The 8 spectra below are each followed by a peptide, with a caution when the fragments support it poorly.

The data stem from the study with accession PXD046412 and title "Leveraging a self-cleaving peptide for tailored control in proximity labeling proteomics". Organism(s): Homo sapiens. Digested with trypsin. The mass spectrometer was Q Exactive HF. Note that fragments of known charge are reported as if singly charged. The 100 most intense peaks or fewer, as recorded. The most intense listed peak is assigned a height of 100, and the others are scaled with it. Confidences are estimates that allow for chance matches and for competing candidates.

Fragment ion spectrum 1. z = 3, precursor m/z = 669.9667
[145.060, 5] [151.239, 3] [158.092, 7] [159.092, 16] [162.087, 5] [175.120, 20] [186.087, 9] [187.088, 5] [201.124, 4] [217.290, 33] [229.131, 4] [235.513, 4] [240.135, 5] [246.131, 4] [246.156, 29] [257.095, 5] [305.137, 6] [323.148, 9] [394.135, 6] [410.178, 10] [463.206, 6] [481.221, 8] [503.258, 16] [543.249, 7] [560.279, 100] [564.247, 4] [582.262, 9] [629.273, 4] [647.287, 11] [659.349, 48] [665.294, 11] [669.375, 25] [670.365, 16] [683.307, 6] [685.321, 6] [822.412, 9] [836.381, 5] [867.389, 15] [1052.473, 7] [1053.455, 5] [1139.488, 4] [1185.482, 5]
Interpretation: none found

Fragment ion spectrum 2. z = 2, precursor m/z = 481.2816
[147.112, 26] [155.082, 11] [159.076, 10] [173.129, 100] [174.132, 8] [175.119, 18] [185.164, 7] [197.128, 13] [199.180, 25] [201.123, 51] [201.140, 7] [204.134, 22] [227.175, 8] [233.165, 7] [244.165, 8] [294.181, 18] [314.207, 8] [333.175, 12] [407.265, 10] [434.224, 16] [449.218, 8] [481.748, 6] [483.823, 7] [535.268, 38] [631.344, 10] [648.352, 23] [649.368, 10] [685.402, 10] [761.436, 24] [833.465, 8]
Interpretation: unassigned

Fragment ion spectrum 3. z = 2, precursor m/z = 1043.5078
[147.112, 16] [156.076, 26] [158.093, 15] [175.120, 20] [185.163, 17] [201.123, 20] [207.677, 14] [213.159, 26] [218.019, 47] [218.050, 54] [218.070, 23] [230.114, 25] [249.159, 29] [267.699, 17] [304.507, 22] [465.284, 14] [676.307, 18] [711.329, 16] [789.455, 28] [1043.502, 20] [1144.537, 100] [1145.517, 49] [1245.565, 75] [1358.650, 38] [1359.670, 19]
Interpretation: LVANDSQLTPLEEWSNNR
Match confidence: fairly high, 90%
Alternative assignments: none found
Chemical formula: C89H140N26O32 | Organism: Homo sapiens | Residues the ladder does not order: L1-V2, A3-Q7, P10-E13, W14-N17
Peak identities: 158.093 y1-NH3, 175.120 y1, 185.163 a2, 213.159 b2, 676.307 y5, 711.329 b7-NH3, 1043.502 parent 2+, 1144.537 y9, 1245.565 y10, 1358.650 y11

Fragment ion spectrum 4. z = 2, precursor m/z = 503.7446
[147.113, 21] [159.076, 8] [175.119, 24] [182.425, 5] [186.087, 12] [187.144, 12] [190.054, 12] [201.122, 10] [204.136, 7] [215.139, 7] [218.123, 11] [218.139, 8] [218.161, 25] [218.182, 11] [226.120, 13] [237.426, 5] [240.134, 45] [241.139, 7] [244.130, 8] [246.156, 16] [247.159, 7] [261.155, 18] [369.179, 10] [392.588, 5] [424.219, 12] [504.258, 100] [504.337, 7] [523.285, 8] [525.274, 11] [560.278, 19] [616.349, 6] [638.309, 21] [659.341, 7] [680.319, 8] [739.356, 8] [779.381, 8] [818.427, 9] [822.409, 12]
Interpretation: unknown

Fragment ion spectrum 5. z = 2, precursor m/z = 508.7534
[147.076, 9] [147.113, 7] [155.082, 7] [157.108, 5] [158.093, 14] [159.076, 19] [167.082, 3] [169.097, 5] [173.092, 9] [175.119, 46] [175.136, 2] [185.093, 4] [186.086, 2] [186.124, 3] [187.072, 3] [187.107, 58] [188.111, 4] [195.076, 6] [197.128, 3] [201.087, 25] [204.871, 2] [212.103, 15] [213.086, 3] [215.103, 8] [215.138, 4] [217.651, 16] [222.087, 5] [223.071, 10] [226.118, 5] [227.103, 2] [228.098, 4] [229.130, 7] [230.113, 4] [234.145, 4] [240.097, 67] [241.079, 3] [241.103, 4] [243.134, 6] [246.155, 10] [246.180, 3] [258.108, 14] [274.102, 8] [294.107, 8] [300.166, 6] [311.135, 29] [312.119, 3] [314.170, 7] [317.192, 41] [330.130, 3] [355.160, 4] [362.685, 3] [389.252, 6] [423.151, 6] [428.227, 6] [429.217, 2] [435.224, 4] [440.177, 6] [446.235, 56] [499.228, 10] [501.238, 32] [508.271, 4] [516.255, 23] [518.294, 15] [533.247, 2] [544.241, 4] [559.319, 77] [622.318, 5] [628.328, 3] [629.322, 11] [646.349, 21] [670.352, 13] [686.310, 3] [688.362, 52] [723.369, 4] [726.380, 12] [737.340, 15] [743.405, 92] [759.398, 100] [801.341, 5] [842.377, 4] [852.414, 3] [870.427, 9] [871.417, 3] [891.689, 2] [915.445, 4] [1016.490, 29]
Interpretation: EQAELEAAR
Match confidence: high, 99%
Alternative assignments: none found
Chemical formula: C41H69N13O17 | Organism: Homo sapiens | Residues the ladder does not order: E1-Q2
Peak identities: 157.108 y1-H2O, 158.093 y1-NH3, 173.092 internal-AE-CO, 175.119 y1, 201.087 internal-AE, 215.138 internal-EL-CO, 229.130 y2-NH3, 230.113 a2, 240.097 b2-H2O, 241.079 b2-NH3, 241.103 b2-H2O isotope, 243.134 internal-EL, 246.155 y2, 258.108 b2, 300.166 y3-NH3, 311.135 b3-H2O, 312.119 b3-NH3, 314.170 internal-AEL, 317.192 y3, 428.227 y4-H2O, 435.224 y8-H2O 2+, 440.177 b4-H2O, 446.235 y4, 559.319 y5, 670.352 y6-H2O, 688.362 y6, 759.398 y7, 870.427 y8-NH3

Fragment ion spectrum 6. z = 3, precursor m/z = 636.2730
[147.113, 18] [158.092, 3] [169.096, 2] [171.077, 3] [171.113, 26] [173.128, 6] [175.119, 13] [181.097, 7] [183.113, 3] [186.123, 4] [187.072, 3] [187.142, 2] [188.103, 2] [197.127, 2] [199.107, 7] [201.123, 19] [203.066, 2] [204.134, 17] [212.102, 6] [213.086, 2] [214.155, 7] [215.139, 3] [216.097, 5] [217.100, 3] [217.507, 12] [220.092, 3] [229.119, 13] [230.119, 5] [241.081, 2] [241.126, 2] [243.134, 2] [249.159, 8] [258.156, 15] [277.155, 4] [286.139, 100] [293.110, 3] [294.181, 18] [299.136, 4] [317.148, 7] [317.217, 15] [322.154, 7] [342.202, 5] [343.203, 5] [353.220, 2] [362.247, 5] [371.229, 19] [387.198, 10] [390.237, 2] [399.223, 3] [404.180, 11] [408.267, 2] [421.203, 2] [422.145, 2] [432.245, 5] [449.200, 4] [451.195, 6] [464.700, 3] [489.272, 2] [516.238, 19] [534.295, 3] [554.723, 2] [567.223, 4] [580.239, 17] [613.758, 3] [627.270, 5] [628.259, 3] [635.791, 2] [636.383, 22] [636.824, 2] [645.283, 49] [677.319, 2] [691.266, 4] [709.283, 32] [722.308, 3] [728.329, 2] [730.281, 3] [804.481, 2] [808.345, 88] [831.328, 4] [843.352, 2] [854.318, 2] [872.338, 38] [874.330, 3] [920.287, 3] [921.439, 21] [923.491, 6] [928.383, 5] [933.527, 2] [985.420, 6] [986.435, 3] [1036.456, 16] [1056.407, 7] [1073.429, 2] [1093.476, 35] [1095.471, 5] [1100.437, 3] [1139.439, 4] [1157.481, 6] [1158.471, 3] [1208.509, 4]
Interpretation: unassigned

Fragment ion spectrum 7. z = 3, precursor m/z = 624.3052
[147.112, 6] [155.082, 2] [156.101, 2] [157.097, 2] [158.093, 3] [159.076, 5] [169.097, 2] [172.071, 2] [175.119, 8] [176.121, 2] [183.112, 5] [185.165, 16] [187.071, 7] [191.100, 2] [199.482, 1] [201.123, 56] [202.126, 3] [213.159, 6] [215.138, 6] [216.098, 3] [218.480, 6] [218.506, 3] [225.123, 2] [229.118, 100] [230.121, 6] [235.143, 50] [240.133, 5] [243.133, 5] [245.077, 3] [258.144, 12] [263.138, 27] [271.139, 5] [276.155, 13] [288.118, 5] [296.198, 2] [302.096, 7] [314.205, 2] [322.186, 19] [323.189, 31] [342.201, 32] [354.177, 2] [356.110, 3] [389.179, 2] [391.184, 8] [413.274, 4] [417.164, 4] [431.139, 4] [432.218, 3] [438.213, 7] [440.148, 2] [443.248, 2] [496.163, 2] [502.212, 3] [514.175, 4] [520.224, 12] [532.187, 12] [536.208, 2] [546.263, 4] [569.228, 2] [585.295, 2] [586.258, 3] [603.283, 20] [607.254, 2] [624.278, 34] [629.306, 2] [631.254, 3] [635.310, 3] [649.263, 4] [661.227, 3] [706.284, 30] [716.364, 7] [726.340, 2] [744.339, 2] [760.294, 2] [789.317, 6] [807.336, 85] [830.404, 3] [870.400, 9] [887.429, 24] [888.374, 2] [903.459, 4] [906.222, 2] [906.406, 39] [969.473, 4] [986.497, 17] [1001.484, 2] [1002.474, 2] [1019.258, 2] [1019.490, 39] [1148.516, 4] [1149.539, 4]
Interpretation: no reliable match

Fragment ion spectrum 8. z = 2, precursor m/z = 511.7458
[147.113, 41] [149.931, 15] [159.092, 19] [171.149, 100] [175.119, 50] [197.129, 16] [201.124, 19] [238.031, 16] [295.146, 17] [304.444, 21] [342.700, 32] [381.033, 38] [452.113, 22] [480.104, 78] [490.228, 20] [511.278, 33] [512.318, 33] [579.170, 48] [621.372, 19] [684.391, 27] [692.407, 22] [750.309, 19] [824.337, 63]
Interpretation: none found